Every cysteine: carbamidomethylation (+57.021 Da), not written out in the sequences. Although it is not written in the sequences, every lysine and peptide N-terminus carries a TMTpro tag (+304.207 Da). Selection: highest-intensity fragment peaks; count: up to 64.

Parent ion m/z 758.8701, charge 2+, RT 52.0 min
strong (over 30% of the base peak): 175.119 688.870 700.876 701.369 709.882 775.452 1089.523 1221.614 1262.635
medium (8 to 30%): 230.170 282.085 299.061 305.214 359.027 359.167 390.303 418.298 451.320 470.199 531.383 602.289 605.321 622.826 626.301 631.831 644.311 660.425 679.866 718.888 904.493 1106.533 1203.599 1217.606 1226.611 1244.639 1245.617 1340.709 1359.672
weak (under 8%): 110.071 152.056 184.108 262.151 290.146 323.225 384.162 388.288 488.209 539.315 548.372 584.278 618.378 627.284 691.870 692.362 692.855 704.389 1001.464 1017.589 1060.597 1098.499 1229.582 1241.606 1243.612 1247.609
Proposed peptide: LIEDERS(ph)DR
Match confidence: almost certain
Modified residues: phosphorylation on S7
Elemental formula: C53[13C]7H103N16[15N]2O25P
Monoisotopic mass: 1515.7255 Da
Share of listed intensity explained: 36%
Bond coverage: 8 of 8
Organism: Mus musculus
Observed mass: 1515.726 Da
Residues whose order the peaks leave open: none
Fragment matches: 175.119 y1, 290.146 y2, 305.214 whole tag, 359.167 y3-H3PO4, 390.303 a1, 418.298 b1, 531.383 b2, 622.826 b8-H3PO4 2+, 644.311 y5-H3PO4, 660.425 b3, 709.882 precursor-H3PO4 2+, 775.452 b4, 904.493 b5, 1001.464 y8-H3PO4, 1060.597 b6, 1244.639 b8-H3PO4

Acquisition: The analysed material came from Mus musculus. Recorded for this sample: material: chondrocytes; extract: phosphopeptide enriched (Fe-NTA); fraction: 11. Enzyme: trypsin. The mass spectrometer used for acquisition was Orbitrap Fusion Lumos.